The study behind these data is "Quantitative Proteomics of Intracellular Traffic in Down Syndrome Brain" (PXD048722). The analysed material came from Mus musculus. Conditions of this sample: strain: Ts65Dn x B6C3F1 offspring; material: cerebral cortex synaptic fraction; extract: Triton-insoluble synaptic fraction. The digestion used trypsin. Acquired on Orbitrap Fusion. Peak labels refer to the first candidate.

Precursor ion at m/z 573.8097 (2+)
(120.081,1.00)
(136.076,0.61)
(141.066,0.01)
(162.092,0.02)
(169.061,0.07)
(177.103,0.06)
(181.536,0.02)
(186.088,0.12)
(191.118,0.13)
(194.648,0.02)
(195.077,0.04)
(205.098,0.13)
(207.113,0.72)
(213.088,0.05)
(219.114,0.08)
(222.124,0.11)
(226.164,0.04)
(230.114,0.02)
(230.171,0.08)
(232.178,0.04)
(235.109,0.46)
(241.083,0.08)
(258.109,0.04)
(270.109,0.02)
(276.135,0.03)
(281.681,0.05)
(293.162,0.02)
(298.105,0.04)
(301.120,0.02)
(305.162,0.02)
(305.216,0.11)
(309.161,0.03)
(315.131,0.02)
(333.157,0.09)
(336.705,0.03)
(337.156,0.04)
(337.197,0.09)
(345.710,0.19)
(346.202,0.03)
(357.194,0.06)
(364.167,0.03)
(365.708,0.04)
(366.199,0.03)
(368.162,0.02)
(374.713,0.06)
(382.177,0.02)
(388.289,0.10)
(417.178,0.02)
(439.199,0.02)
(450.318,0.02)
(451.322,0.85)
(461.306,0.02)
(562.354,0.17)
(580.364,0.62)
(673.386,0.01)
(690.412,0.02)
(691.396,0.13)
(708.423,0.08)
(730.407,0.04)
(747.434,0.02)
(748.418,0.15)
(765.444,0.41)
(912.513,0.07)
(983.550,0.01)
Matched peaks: 120.08 [immonium F] | 136.08 [immonium Y] | 177.10 [int. FG-CO] | 186.09 [int. GQ] | 191.12 [int. AF-CO] | 205.10 [int. FG] | 207.11 [a2+] | 219.11 [int. AF] | 230.11 [int. QE-CO] | 235.11 [b2+] | 258.11 [int. QE] | 276.14 [int. AFG] | 305.22 [intact tag] | 315.13 [int. GQE] | 333.16 [int. FGQ] | 364.17 [b3-H2O+] | 374.71 [y4-NH3++] | 382.18 [b3+] | 439.20 [b4+] | 451.32 [y1+] | 562.35 [y2-H2O+] | 580.36 [y2+] | 690.41 [y3-H2O+] | 691.40 [y3-NH3+] | 708.42 [y3+] | 747.43 [y4-H2O+] | 748.42 [y4-NH3+] | 765.44 [y4+] | 912.51 [y5+] | 983.55 [y6+]
Proposed peptides:
1. YAFGQEK(+304.21) | 0.99
Molecular formula: C47[13C]7H80N10[15N]2O15 | Calculated mass: 1145.6042 Da | Mass error: +0.6 ppm | Bonds covered: 6 of 6 | Protein match: NADH dehydrogenase [ubiquinone] 1 alpha subcomplex subunit 2 (Ndufa2, Q9CQ75) | Location: 69-75 | Protein's organism: Mus musculus | Residues whose order the peaks leave open: none